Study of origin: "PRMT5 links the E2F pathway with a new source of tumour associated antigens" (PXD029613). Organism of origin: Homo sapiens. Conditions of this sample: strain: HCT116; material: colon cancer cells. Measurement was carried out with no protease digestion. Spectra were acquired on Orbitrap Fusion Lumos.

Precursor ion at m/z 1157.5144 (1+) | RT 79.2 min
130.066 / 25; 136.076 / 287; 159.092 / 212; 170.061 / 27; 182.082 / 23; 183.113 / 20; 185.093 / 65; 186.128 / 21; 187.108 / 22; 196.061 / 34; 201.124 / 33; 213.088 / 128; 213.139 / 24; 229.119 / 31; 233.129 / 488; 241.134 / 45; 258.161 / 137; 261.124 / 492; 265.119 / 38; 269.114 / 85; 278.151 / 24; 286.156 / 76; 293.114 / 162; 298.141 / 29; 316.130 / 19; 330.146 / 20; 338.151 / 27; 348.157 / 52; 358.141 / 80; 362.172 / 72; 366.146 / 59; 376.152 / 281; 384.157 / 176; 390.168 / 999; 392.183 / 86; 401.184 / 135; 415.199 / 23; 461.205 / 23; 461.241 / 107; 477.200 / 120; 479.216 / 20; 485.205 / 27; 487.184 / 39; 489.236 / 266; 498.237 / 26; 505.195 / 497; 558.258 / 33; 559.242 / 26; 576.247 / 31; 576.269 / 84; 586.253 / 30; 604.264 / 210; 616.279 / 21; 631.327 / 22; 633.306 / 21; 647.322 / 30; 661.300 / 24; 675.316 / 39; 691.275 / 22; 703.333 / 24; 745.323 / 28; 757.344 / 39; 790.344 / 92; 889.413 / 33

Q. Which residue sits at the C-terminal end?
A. Tyrosine (Y)

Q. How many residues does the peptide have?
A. A total of 9 residues.

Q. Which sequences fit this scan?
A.
1) WVDPYEVSY (99%)

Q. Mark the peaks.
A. 136.076: imm. Y | 159.092: imm. W | 258.161: a2 | 401.184: b3 | 790.344: b6 | 269.114: y2 | 286.156: b2 | 757.344: y6 | 889.413: b7 | 498.237: b4 | 661.300: b5 | 182.082: y1 | 633.306: a5 | 479.216: y4-H2O

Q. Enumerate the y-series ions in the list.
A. y1, y2 and y6.